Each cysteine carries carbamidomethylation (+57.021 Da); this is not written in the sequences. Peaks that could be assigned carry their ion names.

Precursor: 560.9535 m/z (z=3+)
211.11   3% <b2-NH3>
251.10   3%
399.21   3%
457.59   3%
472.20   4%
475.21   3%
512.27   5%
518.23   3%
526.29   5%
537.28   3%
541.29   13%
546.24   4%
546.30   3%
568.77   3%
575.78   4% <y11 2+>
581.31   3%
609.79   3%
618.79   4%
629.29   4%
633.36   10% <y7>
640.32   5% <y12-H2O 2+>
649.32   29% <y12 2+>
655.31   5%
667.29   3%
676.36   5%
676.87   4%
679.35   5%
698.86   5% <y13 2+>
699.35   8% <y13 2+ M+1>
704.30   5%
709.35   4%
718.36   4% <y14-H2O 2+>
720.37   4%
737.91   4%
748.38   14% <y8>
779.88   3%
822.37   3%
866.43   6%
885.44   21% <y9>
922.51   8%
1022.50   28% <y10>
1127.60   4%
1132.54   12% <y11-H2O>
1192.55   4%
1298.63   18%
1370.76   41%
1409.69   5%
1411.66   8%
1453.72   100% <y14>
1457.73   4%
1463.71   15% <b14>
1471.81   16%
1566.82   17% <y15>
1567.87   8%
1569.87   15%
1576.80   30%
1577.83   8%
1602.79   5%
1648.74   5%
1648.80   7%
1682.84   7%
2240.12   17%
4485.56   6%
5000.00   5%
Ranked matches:
* NLGVFQHHDGVTGTAK (very high)
Calculated monoisotopic mass: 1679.8380 Da
Mass error: +0.4 ppm
Backbone bonds with an ion: 10 of 15
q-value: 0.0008
Measured neutral mass: 1679.839 Da
Order taken from the database: G10-T14, A15-K16

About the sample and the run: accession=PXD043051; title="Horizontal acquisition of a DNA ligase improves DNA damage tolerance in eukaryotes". Species sampled: Adineta vaga. The digest was prepared with trypsin. Acquisition was done on timsTOF Pro.